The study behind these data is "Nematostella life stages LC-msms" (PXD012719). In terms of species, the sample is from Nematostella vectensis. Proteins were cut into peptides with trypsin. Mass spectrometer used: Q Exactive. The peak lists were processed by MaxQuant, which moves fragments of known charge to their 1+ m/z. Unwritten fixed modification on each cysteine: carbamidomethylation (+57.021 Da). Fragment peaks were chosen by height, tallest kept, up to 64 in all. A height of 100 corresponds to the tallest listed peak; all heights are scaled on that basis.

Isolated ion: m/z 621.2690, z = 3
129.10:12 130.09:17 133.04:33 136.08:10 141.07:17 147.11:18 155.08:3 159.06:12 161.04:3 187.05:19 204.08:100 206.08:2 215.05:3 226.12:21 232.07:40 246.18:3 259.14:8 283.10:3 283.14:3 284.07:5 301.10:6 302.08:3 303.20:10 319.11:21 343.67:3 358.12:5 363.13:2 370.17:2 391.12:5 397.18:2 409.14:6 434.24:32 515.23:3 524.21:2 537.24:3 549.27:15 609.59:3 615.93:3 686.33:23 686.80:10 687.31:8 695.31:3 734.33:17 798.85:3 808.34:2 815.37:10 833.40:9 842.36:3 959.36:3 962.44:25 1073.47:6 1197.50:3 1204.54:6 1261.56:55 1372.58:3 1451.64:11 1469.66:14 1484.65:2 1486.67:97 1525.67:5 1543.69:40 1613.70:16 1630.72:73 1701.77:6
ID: CASGPQGNQFEHDMGVK - almost certain
Mods: only the fixed ones
Molecular formula: C76H116N24O27S2
Monoisotopic mass: 1860.7883 Da
Precursor error: -1.7 ppm
Cleavages seen: 15 of 16
Protein: Gamma-interferon-inducible lysosomal thiol reductase (NEMVEDRAFT_v1g246231, A7SMR3)
Protein positions: 145-161
Species: Nematostella vectensis
Precursor neutral mass: 1860.785 Da
Fragment annotation:
129.10 12 y1-H2O
130.09 17 y1-NH3
133.04 33 a1
136.08 10 unassigned
141.07 17 unassigned
147.11 18 y1
155.08 3 internal GP
159.06 12 unassigned
161.04 3 unassigned
187.05 19 unassigned
204.08 100 a2
206.08 2 unassigned
215.05 3 unassigned
226.12 21 internal PQ
232.07 40 b2
246.18 3 y2
259.14 8 unassigned
283.10 3 unassigned
283.14 3 internal GPQ
284.07 5 unassigned
301.10 6 b3-H2O
302.08 3 unassigned
303.20 10 y3
319.11 21 b3
343.67 3 y6 2+
358.12 5 b4-H2O
363.13 2 unassigned
370.17 2 internal SGPQ
391.12 5 unassigned
397.18 2 internal PQGN
409.14 6 unassigned
434.24 32 y4
515.23 3 y14 3+
524.21 2 unassigned
537.24 3 y9-NH3 2+
549.27 15 y5
609.59 3 unassigned
615.93 3 unassigned
686.33 23 y6
686.80 10 y12-NH3 2+
687.31 8 unassigned
695.31 3 y12 2+
734.33 17 unassigned
798.85 3 unassigned
808.34 2 unassigned
815.37 10 y7
833.40 9 unassigned
842.36 3 unassigned
959.36 3 unassigned
962.44 25 y8
1073.47 6 y9-NH3
1197.50 3 unassigned
1204.54 6 y10
1261.56 55 y11
1372.58 3 y12-NH3
1451.64 11 unassigned
1469.66 14 y13-NH3
1484.65 2 unassigned
1486.67 97 y13
1525.67 5 y14-H2O
1543.69 40 y14
1613.70 16 y15-NH3
1630.72 73 y15
1701.77 6 y16